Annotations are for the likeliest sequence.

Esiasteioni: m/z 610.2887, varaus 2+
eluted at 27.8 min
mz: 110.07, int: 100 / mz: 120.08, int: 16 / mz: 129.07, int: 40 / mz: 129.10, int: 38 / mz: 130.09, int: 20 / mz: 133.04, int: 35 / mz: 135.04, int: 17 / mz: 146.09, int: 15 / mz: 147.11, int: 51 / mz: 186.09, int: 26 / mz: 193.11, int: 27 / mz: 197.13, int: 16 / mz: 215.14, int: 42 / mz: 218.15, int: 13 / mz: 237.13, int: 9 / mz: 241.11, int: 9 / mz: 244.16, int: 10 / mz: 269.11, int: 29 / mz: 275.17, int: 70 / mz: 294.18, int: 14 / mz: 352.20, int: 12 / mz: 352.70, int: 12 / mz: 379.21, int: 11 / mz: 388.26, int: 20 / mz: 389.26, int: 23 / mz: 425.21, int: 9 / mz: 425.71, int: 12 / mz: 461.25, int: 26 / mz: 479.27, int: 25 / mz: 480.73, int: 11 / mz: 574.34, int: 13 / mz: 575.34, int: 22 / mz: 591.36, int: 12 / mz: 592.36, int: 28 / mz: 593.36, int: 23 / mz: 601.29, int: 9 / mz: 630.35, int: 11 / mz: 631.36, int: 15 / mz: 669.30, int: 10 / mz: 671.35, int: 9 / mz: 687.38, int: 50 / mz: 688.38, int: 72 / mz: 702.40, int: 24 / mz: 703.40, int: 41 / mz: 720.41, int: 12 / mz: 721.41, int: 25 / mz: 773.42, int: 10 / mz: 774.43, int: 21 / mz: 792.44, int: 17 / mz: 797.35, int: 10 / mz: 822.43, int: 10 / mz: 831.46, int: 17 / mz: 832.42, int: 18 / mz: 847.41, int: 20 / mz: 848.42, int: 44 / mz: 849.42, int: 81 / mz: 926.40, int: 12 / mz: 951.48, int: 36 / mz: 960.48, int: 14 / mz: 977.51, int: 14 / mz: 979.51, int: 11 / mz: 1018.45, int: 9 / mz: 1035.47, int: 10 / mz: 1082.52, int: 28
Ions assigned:
- imm. H, 110.07
- imm. F, 120.08
- y1-H2O, 129.10
- y1-NH3, 130.09
- y1, 147.11
- a2, 241.11
- b2, 269.11
- y2, 294.18
- precursor-H2O++, 601.29
- b6, 669.30
- b7, 797.35
- y7, 822.43
- b8, 926.40
- y8, 951.48
- y9, 1082.52
Proposed sequence: HMEASLQEFK (confidence 90%)
Modified residues: none; Molecular formula: C53H82N14O17S; Monoisotopic mass: 1218.5703 Da; Precursor error: -6.1 ppm; Matched intensity: 26%; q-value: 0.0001; Protein match: Insulin-like growth factor-binding protein 5 (Igfbp5, Q07079); Location: 194-203; Taxon: Mus musculus; Neutral mass: 1218.563 Da; Stretches of unproven order: A4-L6

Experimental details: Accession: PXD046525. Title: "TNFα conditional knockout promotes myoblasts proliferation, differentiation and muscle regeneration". Taxonomy: Mus musculus. Conditions of this sample: material: primary myoblasts; genotype: floxed control (Tnf flox); time: 2 days differentiation; extract: cytoplasmic protein fraction. Proteolytic enzyme: trypsin. Recorded with HCD fragmentation (instrument: Orbitrap Exploris 480).